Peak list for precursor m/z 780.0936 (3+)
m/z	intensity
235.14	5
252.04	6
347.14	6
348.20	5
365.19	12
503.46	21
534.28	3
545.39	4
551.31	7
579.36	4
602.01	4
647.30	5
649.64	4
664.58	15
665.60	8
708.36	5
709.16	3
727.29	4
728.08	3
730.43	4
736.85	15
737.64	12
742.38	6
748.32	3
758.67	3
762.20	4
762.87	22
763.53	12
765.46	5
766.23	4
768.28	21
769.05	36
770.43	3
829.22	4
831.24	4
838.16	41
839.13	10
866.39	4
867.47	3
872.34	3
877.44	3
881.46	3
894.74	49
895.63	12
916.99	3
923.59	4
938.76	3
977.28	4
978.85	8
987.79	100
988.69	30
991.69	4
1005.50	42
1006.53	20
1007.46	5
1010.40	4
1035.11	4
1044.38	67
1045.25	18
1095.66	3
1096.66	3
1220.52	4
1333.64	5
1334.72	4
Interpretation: NHLWLTTGSPLIPLSEFREK
Match confidence: 99%
Modified residues: none
Mass error: +4.6 ppm
Bond coverage: 12 of 19
Protein match: UspA domain-containing protein (KIW84_075698, A0A9D4VW12)
Position in protein: 50-69
Annotated peaks:
579.36 y4
1005.50 y8
503.46 y8 2+
736.85 y13 2+
838.16 y15 2+
894.74 y16 2+
987.79 y17 2+
1044.38 y18 2+
252.04 b2
365.19 b3
551.31 b4
765.46 b6
866.39 b7
923.59 b8
1010.40 b9
1220.52 b11
1333.64 b12
1096.66 b19 2+
1035.11 y18-H2O 2+
235.14 b2-NH3
347.14 b3-H2O
534.28 b4-NH3
647.30 b5-NH3
763.53 b14-H2O 2+
664.58 y11 2+ or b5
978.85 y17-H2O 2+ or y17-NH3 2+
1006.53 y8 iso1
1334.72 b12 iso1

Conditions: The sample was obtained from Lathyrus oleraceus. Experimental condition: strain: k-3358 (low responsive); material: root; treatment: non-inoculated control; time: 4 weeks growth; medium: non-sterile soil. Digestion enzyme: trypsin. Measured on LTQ Orbitrap (CID). Fragments were measured at unit resolution, so match them within 0.5 m/z.